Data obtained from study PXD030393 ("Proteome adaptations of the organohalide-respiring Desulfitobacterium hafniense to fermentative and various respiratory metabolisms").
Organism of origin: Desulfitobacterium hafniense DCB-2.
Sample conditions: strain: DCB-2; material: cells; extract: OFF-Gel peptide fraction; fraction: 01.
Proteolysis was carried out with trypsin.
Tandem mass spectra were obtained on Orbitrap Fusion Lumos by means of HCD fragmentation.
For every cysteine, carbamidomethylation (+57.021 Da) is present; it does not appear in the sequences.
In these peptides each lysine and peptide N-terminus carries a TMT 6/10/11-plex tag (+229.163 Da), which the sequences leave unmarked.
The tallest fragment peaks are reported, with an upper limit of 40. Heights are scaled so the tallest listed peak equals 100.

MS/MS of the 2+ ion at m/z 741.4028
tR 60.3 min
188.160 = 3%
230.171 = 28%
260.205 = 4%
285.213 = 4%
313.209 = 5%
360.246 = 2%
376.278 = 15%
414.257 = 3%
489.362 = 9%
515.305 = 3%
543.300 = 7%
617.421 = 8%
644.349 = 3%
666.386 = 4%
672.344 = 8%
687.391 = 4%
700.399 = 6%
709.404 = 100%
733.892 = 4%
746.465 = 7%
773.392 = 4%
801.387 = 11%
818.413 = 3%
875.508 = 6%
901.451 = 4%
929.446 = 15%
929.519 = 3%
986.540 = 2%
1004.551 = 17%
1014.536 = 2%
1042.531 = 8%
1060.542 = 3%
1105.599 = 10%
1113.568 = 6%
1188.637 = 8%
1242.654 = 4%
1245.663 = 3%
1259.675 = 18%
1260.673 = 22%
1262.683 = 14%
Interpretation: M(+15.99)TEEEQLK
Match probability: 99%
Molecular formula: C57[13C]8H110N12[15N]2O22S; Theoretical neutral mass: 1480.7849 Da; Precursor mass error: +4.2 ppm; Matched intensity: 65%; Bond coverage: 7 of 7; Species: Desulfitobacterium hafniense; Precursor neutral mass: 1480.791 Da; Residues the ladder does not order: none
Assignments: 230.171: cleaved tag | 376.278: y1 | 414.257: b2-CH4SO | 489.362: y2 | 543.300: b3-CH4SO | 617.421: y3 | 672.344: b4-CH4SO | 709.404: parent-CH4SO++ | 746.465: y4 | 801.387: b5-CH4SO | 875.508: y5 | 929.446: b6-CH4SO | 986.540: y6-H2O | 1004.551: y6 | 1042.531: b7-CH4SO | 1105.599: y7